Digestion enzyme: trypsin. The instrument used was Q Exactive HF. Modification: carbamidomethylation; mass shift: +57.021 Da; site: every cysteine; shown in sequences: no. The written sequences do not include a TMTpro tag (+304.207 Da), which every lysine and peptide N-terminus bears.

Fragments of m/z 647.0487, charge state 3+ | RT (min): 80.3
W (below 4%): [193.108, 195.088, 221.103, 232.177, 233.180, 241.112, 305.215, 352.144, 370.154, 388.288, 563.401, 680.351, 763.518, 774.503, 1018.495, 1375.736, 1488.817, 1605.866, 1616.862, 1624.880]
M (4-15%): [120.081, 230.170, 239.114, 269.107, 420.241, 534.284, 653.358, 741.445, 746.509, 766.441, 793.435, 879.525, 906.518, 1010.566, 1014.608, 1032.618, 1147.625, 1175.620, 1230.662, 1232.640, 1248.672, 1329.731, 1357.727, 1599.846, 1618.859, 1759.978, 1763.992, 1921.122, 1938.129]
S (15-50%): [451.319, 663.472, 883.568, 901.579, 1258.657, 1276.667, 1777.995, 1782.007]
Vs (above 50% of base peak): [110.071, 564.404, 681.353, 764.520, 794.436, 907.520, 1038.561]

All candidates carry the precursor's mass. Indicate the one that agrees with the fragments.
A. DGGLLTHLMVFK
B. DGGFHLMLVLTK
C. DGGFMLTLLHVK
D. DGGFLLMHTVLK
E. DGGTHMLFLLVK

It's D: DGGFLLMHTVLK. How many b and y ions does each candidate match? 4 for A, 7 for B, 5 for C, 16 for D and 6 for E.

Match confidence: almost certain, 99%
Annotated peaks:
794.436  b5
907.520  b6
110.071  immonium H
1038.561  b7
681.353  b4
764.520  y4
564.404  y2
451.319  y1
663.472  y3
1258.657  b9-H2O
901.579  y5
883.568  y5-H2O
1276.667  b9
1175.620  b8
239.114  int HT
534.284  b3
766.441  a5
1357.727  b10-H2O
269.107  int MH
653.358  a4
1032.618  y6
420.241  b1
879.525  a6
1010.566  a7
746.509  y4-H2O
120.081  immonium F
1248.672  a9
1014.608  y6-H2O
1147.625  a8
305.215  intact tag
221.103  int HT-H2O
1375.736  b10
1488.817  b11
352.144  int MHT-H2O
241.112  int MH-CO
370.154  int MHT